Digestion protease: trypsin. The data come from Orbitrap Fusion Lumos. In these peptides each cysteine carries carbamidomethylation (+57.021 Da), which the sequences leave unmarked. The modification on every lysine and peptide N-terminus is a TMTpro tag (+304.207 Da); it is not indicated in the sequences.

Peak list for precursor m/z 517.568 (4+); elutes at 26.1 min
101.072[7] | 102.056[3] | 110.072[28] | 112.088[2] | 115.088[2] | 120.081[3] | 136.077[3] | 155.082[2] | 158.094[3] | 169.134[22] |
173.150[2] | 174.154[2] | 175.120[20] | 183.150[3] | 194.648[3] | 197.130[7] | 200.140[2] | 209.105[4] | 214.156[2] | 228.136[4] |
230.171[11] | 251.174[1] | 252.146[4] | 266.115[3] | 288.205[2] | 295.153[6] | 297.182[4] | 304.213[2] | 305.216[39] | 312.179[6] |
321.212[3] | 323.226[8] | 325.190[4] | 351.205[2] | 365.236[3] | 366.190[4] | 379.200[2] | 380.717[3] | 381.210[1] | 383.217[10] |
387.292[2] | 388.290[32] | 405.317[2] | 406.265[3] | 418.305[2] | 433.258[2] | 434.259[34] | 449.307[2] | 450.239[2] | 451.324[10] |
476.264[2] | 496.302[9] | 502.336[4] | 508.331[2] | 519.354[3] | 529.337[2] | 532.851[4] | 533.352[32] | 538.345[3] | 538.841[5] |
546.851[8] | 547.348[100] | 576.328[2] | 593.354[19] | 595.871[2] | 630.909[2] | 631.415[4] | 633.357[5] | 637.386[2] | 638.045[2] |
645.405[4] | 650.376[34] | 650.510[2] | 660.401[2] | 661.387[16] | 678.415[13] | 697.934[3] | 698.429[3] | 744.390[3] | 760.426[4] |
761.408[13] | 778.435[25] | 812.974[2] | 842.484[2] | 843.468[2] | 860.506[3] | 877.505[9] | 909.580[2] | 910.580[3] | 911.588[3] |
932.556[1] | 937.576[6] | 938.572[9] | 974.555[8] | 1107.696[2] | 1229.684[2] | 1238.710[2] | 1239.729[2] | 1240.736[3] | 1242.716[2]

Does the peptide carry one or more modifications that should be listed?
No, nothing to report.

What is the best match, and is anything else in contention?
1) ELNKPVQGPLAHR | 0.99

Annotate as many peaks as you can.
imm Q 101.072
imm E 102.056
imm H 110.072
imm R-NH3 112.088
GP internal 155.082
y(1)-NH3 158.094
PV-CO internal 169.134
y(1) 175.120
PV internal 197.130
LN-CO internal 200.140
AH internal 209.105
LN internal 228.136
y(2)-NH3 295.153
y(5)²⁺ 297.182
intact tag 305.216
y(2) 312.179
PVQ internal 325.190
y(3)-NH3 366.190
y(7)-NH3²⁺ 381.210
y(3) 383.217
a(1) 406.265
b(1) 434.259
y(4) 496.302
a(2) 519.354
b(2)-H2O 529.337
b(4)-H2O²⁺ 538.345
b(4)-NH3²⁺ 538.841
b(2) 547.348
y(5)-NH3 576.328
y(5) 593.354
b(5)²⁺ 595.871
b(6)²⁺ 645.405
y(6) 650.376
b(3) 661.387
y(7)-NH3 761.408
y(7) 778.435
y(8) 877.505
y(9) 974.555

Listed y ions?
y1, y2, y3, y4, y5, y6, y7, y8 and y9.

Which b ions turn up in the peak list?
b1, b2, b3, b5 and b6.

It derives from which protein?
von Willebrand factor A domain-containing protein 5A (Vwa5a, Q99KC8), residues 594 to 606.

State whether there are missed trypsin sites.
No missed cleavages.